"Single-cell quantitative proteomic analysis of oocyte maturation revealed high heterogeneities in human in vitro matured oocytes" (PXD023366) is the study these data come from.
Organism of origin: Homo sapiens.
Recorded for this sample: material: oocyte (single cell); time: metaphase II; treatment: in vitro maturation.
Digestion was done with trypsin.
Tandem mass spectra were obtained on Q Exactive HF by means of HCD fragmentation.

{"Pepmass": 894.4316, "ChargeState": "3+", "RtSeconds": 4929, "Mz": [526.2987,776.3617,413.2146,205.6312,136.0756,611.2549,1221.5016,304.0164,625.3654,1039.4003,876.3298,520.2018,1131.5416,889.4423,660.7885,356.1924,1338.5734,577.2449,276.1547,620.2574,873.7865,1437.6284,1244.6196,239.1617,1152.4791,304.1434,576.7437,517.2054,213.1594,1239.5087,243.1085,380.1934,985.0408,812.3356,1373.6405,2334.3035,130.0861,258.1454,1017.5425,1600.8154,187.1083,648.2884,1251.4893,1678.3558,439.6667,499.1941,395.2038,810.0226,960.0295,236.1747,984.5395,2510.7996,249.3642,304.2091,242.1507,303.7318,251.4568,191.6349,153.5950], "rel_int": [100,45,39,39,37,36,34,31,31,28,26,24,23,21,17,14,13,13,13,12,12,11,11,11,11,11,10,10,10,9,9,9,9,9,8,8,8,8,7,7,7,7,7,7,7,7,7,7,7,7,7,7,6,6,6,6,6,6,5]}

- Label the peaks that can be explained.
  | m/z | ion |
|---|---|
| 276.1547 | y2 +EK |
| 413.2146 | y3 +H |
| 526.2987 | y4 +L |
| 625.3654 | y5 +V |
| 776.3617 | y6 +C(+47.98) |
| 889.4423 | y7 +L |
| 1131.5416 | y9 +NQ |
| 1244.6196 | y10 +L |
| 304.1434 | b2 +RM(+15.99) |
| 876.3298 | b7 |
| 1039.4003 | b8 +Y |
| 520.2018 | b8++ |
| 1152.4791 | b9 +L |
| 576.7437 | b9++ |
| 1239.5087 | b10 +S |
| 620.2574 | b10++ |
| 1338.5734 | b11 +V |
| 1437.6284 | b12 +V |
| 130.0861 | y1-NH3 |
| 258.1454 | y2-H2O |
| 395.2038 | y3-H2O |
| 812.3356 | b7-CH4SO |
| 1221.5016 | b10-H2O |
| 611.2549 | b10-H2O++ |
| 660.7885 | b11-H2O++ |
| 1373.6405 | b12-CH4SO |
| 187.1083 | int(SV) |
| 213.1594 | int(VL) |
| 242.1507 | int(QL) |
| 243.1085 | int(NQ) |
| 356.1924 | int(LNQ) |
| 380.1934 | int(LHE) |
| 136.0756 | imm(Y) |
| 577.2449 | b9++ 13C |

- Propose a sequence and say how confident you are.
  RM(+15.99)PC(+57.02)AEDYLSVVLNQLC(+47.98)VLHEK, 90%

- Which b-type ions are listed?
  b2, b7, b8, b9, b10, b11 and b12.